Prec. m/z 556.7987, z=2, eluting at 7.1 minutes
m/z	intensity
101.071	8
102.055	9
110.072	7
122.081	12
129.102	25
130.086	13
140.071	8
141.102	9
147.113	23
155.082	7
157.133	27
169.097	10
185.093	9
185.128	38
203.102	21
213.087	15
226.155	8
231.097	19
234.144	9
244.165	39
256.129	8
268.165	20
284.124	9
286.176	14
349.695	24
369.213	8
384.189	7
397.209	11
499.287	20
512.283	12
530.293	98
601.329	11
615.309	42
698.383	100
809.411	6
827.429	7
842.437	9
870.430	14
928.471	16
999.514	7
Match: LATEPAPGTQK - 99%
Modifications: none; Molecular formula: C48H81N13O17; Monoisotopic mass: 1111.5873 Da; Precursor error: -4.0 ppm; Backbone bonds with an ion: 7 of 10; Observed mass: 1111.583 Da
Peak labels: {"147.113": "y1", "530.293": "y5", "601.329": "y6", "698.383": "y7", "349.695": "y7^2+", "827.429": "y8", "928.471": "y9", "999.514": "y10", "185.128": "b2", "286.176": "b3", "129.102": "y1-H2O", "130.086": "y1-NH3", "512.283": "y5-H2O", "809.411": "y8-H2O", "268.165": "b3-H2O", "397.209": "b4-H2O", "157.133": "a2", "141.102": "internal PA-CO", "155.082": "internal PG", "169.097": "internal PA", "203.102": "internal TE-CO", "213.087": "internal TE-H2O", "231.097": "internal TE", "256.129": "internal PGT", "384.189": "internal PGTQ", "101.071": "immonium Q", "102.055": "immonium E"}

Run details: The biological material was derived from Homo sapiens. Conditions of this sample: method: Q Exactive, LC-MS/MS. Precursors were fragmented using HCD.